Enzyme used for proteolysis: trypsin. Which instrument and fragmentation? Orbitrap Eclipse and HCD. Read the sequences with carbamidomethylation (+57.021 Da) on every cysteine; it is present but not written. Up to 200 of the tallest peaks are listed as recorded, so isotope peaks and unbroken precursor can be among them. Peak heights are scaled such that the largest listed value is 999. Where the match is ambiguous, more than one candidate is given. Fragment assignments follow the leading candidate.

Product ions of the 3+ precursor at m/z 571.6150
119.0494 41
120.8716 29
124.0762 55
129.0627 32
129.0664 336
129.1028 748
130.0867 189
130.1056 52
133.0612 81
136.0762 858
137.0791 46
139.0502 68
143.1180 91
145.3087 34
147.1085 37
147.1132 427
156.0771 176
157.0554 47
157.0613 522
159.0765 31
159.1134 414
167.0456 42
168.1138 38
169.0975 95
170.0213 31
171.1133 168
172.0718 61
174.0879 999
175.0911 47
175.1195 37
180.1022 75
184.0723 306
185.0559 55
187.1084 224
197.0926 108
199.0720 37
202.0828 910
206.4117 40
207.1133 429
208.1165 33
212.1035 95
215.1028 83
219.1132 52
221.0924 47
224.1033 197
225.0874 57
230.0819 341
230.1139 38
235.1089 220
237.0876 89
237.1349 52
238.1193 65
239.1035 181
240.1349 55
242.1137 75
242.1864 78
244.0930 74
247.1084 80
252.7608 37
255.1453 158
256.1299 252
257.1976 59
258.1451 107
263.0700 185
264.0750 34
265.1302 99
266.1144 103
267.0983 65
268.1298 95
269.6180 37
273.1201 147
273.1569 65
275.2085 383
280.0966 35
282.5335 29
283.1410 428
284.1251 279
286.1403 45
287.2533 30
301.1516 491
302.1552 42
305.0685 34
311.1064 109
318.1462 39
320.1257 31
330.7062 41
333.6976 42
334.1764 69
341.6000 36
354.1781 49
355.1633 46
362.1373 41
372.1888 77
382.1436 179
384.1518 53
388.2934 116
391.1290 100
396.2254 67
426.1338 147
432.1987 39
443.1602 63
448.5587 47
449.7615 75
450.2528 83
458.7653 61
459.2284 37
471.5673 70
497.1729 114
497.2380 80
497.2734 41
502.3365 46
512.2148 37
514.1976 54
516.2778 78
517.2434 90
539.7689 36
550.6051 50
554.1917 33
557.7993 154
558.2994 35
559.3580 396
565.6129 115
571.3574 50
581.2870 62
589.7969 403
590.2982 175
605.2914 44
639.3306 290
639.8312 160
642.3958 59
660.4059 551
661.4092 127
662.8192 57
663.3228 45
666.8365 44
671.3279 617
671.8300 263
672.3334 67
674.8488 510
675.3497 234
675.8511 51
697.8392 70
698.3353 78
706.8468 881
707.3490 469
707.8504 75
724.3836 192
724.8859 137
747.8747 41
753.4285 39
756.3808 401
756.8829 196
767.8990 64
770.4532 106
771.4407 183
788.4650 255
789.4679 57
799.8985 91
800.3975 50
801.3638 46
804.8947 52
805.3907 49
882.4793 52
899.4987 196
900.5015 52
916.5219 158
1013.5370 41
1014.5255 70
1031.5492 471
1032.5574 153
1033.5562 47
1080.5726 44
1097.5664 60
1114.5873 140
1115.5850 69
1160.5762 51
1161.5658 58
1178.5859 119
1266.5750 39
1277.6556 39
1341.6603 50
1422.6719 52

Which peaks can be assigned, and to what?
* 147.1132 = y1 +K
* 275.2085 = y2 +K
* 388.2934 = y3 +L
* 502.3365 = y4 +N
* 559.3580 = y5 +G
* 660.4059 = y6 +T
* 330.7062 = y6(2+)
* 788.4650 = y7 +Q
* 916.5219 = y8 +Q
* 458.7653 = y8(2+)
* 1031.5492 = y9 +D
* 516.2778 = y9(2+)
* 1178.5859 = y10 +M[+15.9949]
* 589.7969 = y10(2+)
* 1341.6603 = y11 +Y
* 671.3279 = y11(2+)
* 706.8468 = y12(2+) +A
* 471.5673 = y12(3+)
* 756.3808 = y13(2+) +V
* 799.8985 = y14(2+) +S
* 202.0828 = b2 +NS
* 301.1516 = b3 +V
* 372.1888 = b4 +A
* 129.1028 = y1-H2O
* 130.0867 = y1-NH3
* 257.1976 = y2-H2O
* 642.3958 = y6-H2O
* 770.4532 = y7-H2O
* 771.4407 = y7-NH3
* 899.4987 = y8-NH3
* 449.7615 = y8-H2O(2+)
* 450.2528 = y8-NH3(2+)
* 1013.5370 = y9-H2O
* 1014.5255 = y9-NH3
* 1114.5873 = y10-CH4SO
* 1160.5762 = y10-H2O
* 1161.5658 = y10-NH3
* 557.7993 = y10-CH4SO(2+)
* 581.2870 = y10-NH3(2+)
* 1277.6556 = y11-CH4SO
* 639.3306 = y11-CH4SO(2+)
* 662.8192 = y11-NH3(2+)
* 674.8488 = y12-CH4SO(2+)
* 697.8392 = y12-H2O(2+)
* 698.3353 = y12-NH3(2+)
* 724.3836 = y13-CH4SO(2+)
* 747.8747 = y13-NH3(2+)
* 767.8990 = y14-CH4SO(2+)
* 184.0723 = b2-H2O
* 185.0559 = b2-NH3
* 283.1410 = b3-H2O
* 284.1251 = b3-NH3
* 354.1781 = b4-H2O
* 355.1633 = b4-NH3
* 517.2434 = b5-H2O
* 174.0879 = a2
* 273.1569 = a3
* 565.6129 = precursor-H2O(3+)
* 143.1180 = int(VA-CO)
* 159.0765 = int(TG)
* 159.1134 = int(SV-CO)
* 169.0975 = int(SV-H2O)
* 171.1133 = int(VA)
* 172.0718 = int(GN)
* 187.1084 = int(SV)
* 207.1133 = int(AY-CO)
* 212.1035 = int(QT-H2O)
* 230.1139 = int(QT)
* 235.1089 = int(AY)
* 240.1349 = int(SVA-H2O)
* 242.1864 = int(LK)
* 244.0930 = int(DQ)
* 258.1451 = int(SVA)
* 263.0700 = int(M[+15.9949]D)
* 273.1201 = int(TGN)
* 311.1064 = int(YM[+15.9949])
* 334.1764 = int(VAY)
* 382.1436 = int(AYM[+15.9949])
* 391.1290 = int(M[+15.9949]DQ)
* 426.1338 = int(YM[+15.9949]D)
* 497.1729 = int(AYM[+15.9949]D)
* 554.1917 = int(YM[+15.9949]DQ)
* 136.0762 = imm(Y)
* 130.1056 = y1-H2O+i
* 137.0791 = imm(Y)+i
* 175.0911 = a2+i
* 208.1165 = int(AY-CO)+i
* 264.0750 = int(M[+15.9949]D)+i
* 302.1552 = b3+i
* 558.2994 = y10-CH4SO(2+)+i
* 590.2982 = y10(2+)+i
* 639.8312 = y11-CH4SO(2+)+i
* 661.4092 = y6+i
* 663.3228 = y11-NH3(2+)+i
* 671.8300 = y11(2+)+i
* 672.3334 = y11(2+)+2i
* 675.3497 = y12-CH4SO(2+)+i
* 675.8511 = y12-CH4SO(2+)+2i
* 707.3490 = y12(2+)+i
* 707.8504 = y12(2+)+2i
* 724.8859 = y13-CH4SO(2+)+i
* 756.8829 = y13(2+)+i
* 789.4679 = y7+i
* 800.3975 = y14(2+)+i
* 900.5015 = y8-NH3+i
* 1032.5574 = y9+i
* 1033.5562 = y9+2i
* 1115.5850 = y10-CH4SO+i

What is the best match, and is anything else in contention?
* NSVAYM[+15.9949]DQQTGNLKK, probability 99%